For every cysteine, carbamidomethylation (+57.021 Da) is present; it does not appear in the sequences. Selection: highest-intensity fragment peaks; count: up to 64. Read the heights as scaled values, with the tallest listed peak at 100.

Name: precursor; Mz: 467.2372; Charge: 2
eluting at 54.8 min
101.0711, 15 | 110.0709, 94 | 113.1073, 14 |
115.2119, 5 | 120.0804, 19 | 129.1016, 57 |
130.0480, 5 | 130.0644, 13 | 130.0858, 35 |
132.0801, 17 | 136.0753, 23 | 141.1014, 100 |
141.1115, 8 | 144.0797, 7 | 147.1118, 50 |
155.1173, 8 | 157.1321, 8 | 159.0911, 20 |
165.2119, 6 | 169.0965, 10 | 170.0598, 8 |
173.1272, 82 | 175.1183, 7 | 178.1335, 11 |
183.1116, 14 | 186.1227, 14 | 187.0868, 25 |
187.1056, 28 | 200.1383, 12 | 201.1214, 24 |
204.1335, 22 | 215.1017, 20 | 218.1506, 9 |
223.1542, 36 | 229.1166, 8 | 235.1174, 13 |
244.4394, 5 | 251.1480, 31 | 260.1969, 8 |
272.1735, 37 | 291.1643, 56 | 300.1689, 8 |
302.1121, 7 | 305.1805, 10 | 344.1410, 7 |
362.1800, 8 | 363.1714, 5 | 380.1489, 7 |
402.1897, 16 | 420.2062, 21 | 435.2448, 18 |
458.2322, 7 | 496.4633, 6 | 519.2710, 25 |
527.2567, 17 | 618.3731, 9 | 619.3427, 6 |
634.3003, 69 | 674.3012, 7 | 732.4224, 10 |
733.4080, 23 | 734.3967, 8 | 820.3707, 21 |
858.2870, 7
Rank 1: LWDVESGK (confidence 0.99)
Modified residues: none; Matched intensity: 36%; Bonds covered: 7 of 7
Ion assignments: 147.1118 [y1]; 204.1335 [y2]; 291.1643 [y3]; 420.2062 [y4]; 519.2710 [y5]; 634.3003 [y6]; 820.3707 [y7]; 300.1689 [b2]; 129.1016 [y1-H2O]; 130.0858 [y1-NH3]; 186.1227 [y2-H2O]; 187.1056 [y2-NH3]; 272.1735 [a2]; 458.2322 [parent-H2O^2]; 344.1410 [int(DVE)]; 159.0911 [imm(W)]

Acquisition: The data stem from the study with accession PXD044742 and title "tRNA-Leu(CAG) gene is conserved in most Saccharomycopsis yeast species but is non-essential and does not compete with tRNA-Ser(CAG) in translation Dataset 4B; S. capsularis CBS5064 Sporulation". organism=Saccharomycopsis capsularis. The sample: strain: CBS 5064; material: cells; treatment: sporulation conditions; medium: YM agar; time: 24 days at 25 °C. The digesting enzyme was trypsin. Fragmentation by HCD; spectra measured on Q Exactive.